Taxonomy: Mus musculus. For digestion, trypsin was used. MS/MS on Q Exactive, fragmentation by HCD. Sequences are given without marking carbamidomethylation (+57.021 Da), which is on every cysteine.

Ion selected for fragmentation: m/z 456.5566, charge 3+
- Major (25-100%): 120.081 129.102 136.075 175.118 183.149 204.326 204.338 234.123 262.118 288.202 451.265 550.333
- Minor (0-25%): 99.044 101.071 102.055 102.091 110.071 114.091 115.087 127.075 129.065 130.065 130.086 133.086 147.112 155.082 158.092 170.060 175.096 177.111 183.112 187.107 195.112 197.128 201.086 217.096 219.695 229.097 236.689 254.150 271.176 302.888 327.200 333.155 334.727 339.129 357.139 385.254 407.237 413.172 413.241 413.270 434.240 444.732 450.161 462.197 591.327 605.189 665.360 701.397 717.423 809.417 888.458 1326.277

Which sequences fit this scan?
1. NFAEPGSDVYLR	99%

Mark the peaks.
immonium E 102.055, immonium F 120.081, immonium Y 136.075, y1-NH3+ 158.092, y1+ 175.118, a2+ 234.123, b2+ 262.118, y2-NH3+ 271.176, y2+ 288.202, b3+ 333.155, int PGSD 357.139, y3-NH3+ 434.240, y8-H2O++ 444.732, y3+ 451.265, b4+ 462.197, y4+ 550.333, y5+ 665.360, y7+ 809.417, y8-H2O+ 888.458

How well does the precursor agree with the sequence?
Error -2.7 ppm vs. calculated m/z 456.5579.